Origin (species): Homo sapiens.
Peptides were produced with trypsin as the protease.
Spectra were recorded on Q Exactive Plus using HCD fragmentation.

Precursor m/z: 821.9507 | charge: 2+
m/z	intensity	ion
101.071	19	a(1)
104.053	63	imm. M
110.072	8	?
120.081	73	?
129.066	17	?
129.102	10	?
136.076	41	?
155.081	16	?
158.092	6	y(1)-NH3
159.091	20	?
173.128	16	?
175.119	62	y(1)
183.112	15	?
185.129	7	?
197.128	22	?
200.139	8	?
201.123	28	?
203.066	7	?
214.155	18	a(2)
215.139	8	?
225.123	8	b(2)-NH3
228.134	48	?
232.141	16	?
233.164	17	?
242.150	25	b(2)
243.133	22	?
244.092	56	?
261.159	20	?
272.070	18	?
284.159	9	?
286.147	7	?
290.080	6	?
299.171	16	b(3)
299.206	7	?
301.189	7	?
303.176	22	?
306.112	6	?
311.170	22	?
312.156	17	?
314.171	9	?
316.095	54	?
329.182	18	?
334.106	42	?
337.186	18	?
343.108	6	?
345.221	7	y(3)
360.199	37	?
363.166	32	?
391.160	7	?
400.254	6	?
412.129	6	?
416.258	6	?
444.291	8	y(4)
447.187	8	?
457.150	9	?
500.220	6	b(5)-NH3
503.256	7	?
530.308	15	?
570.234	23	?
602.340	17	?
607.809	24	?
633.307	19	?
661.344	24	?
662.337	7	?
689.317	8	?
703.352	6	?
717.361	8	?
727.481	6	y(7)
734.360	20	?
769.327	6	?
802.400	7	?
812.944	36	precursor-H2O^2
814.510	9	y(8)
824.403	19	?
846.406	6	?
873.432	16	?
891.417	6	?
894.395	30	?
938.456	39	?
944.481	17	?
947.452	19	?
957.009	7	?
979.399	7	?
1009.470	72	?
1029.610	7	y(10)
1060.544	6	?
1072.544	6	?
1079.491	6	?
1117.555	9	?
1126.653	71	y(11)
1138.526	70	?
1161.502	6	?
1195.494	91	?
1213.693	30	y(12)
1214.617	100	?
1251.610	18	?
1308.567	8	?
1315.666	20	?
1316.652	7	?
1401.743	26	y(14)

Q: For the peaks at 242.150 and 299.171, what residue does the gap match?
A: The peaks are 57.021 apart, matching glycine (G) with residue mass 57.021.

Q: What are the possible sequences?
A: QLGMSPSQSGLLVGIR - almost certain
Looks chimeric with: DSMIWDC(+57.02)TC(+57.02)IGAGR/2 at m/z 821.35, with b(2) at 203.066; y(2) at 232.141; y(3) at 303.176; b(3) at 334.106; y(4) at 360.199; b(4) at 447.187; y(7) at 734.360; y(8) at 894.395; y(10) at 1195.494